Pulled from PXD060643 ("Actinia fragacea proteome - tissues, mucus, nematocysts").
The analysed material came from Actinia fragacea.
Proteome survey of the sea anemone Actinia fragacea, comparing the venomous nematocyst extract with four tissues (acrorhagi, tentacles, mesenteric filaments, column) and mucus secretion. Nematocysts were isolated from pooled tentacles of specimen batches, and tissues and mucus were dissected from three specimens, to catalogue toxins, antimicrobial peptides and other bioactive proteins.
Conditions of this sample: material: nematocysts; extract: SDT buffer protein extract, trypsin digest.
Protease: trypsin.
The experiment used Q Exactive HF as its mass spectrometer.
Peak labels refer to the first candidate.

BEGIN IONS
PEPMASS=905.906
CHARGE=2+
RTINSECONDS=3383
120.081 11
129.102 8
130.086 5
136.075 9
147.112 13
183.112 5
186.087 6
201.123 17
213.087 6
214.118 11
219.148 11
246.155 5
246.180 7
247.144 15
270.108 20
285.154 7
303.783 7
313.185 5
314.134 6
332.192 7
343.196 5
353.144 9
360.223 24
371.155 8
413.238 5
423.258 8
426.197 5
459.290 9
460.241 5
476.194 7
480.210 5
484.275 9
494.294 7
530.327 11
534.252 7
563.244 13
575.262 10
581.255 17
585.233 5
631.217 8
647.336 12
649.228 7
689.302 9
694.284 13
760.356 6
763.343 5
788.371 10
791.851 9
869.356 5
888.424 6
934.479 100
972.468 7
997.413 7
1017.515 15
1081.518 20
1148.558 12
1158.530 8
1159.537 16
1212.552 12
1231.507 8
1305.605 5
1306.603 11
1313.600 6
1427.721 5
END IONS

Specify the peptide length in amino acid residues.
Its length is 16 residues.

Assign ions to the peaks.
147.112 is y1; 246.180 is y2; 360.223 is y3; 459.290 is y4; 530.327 is y5; 934.479 is y8; 1081.518 is y9; 1212.552 is y10; 1313.600 is y11; 763.343 is y13^2; 791.851 is y14^2; 129.102 is y1-H2O; 130.086 is y1-NH3; 343.196 is y3-NH3; 1017.515 is y9-CH4SO; 1148.558 is y10-CH4SO; 480.210 is b5-H2O; 581.255 is b6-H2O; 201.123 is a2; 213.087 is internal PD; 214.118 is internal VN; 270.108 is internal GPD; 285.154 is internal AVN; 313.185 is internal VNV; 314.134 is internal PDT; 371.155 is internal GPDT; 476.194 is internal PC[+57.0215]FA; 575.262 is internal PC[+57.0215]FAV; 689.302 is internal PC[+57.0215]FAVN; 120.081 is imm. F

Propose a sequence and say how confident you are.
EVGPDTMM[+15.9949]PC[+57.0215]FAVNVK
Estimated confidence: 90%
Also possible: n/a